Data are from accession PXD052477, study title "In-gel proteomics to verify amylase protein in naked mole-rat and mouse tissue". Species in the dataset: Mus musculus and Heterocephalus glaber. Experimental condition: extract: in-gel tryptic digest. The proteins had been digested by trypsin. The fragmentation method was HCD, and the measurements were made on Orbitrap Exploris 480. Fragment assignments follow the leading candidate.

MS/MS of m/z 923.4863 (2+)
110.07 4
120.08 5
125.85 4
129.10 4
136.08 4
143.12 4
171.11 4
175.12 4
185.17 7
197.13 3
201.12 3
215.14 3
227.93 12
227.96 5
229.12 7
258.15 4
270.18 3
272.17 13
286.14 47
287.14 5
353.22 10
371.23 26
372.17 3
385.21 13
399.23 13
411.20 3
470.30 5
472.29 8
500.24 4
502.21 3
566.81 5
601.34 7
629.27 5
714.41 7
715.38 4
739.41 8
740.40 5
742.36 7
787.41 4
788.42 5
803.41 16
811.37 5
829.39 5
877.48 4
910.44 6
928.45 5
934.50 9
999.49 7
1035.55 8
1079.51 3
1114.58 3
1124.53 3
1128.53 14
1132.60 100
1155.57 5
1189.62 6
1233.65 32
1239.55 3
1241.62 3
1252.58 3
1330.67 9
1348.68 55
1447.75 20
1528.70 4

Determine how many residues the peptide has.
17 residues in total.

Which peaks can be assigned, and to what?
y1 +R (175.12), y2 +P (272.17), y4 +SL (472.29), y6 +IE (714.41), y7 +Y (877.48), y8 +G (934.50), y9 +T (1035.55), y10 +P (1132.60), y10^2+ (566.81), y11 +T (1233.65), y12 +D (1348.68), y13 +V (1447.75), b2 +LD (229.12), b3 +G (286.14), b4 +L (399.23), y10-H2O (1114.58), y12-H2O (1330.67), y13-H2O^2+ (715.38), a2 (201.12), a3 (258.15), a4 (371.23), int. GL-CO (143.12), int. GL (171.11), int. GLV (270.18), int. DGLV (385.21), Y immonium (136.08)

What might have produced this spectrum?
LDGLVDTPTGYIESLPR
Reliability: 0.99
Lower-ranked matches: n/a
Looks chimeric with: AYHEQLSVAEITNAC(cam)FEPANQM(ox)VK, charge 3, m/z 922.77; its peaks: b3 (372.17), b5 (629.27), b6 (742.36), y7 (803.41), b7 (829.39), b8 (928.45), b9 (999.49), b10 (1128.53), y10 (1239.55), b11 (1241.62)